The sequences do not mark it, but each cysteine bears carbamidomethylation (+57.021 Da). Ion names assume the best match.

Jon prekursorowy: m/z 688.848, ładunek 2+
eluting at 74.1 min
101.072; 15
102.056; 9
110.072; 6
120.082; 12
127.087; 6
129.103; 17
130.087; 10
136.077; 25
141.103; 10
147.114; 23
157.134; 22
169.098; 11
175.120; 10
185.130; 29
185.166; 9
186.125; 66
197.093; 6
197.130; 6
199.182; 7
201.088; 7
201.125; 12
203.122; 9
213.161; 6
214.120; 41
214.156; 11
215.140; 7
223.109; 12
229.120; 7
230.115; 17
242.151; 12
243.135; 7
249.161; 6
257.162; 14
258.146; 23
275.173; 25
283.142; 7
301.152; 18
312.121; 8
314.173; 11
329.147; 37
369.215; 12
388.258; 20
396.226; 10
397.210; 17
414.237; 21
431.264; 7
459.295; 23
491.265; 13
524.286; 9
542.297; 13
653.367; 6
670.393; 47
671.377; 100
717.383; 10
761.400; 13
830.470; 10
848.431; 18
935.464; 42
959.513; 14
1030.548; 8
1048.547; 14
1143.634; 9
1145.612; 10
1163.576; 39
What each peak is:
147.114	y1 +K
491.265	y4 +TGW
761.400	y8
848.431	y9 +S
935.464	y10 +S
1048.547	y11 +I
1163.576	y12 +D
214.120	b2 +NV
329.147	b3 +D
129.103	y1-18
130.087	y1-17
197.093	b2-17
312.121	b3-17
186.125	a2
301.152	a3
258.146	int. GVT
ID: NVDISSGGGVTGWK
Certainty: secure, 99%
Other possibilities: nothing close
PTMs: none
Cleavages seen: 7 of 13
Protein match: Ras-related protein Rab-10 (RAB10, P61026)
Residues: 183-196
Organism: Homo sapiens
Observed mass: 1375.681 Da
Order not fixed by the main ion series: N1-V2, G7-V10, T11-W13

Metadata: In terms of species, the sample is from Homo sapiens. Sample details: material: saliva; clinical group: healthy; fraction: 3. Fragmentation by HCD.